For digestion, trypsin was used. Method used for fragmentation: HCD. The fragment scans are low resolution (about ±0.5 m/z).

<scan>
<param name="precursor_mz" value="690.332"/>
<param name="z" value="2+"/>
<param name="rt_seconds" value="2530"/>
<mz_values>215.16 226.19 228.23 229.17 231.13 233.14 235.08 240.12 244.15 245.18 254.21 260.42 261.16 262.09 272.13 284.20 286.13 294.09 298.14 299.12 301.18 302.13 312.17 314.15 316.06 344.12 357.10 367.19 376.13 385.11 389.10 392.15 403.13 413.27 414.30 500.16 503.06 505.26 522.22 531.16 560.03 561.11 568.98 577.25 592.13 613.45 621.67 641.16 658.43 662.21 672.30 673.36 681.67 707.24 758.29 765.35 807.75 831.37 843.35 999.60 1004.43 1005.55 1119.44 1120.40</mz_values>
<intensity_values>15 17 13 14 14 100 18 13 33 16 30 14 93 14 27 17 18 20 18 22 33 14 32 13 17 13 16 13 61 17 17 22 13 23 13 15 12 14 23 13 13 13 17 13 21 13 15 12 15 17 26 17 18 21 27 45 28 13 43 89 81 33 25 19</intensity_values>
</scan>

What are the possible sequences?
M[+15.9949]LDPSIDSLMNK [secure, 99%]

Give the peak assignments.
ion	m/z
a2	233.14
y2 or b2	261.16
b3	376.13
y3	392.15
y4	505.26
y5	592.13
y6	707.24
y9	1004.43
y9 isotope	1005.55
y10 or b10	1119.44

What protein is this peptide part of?
DNA-directed RNA polymerase subunit omega (rpoZ, O35011), residues 1 to 12.

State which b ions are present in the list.
b3.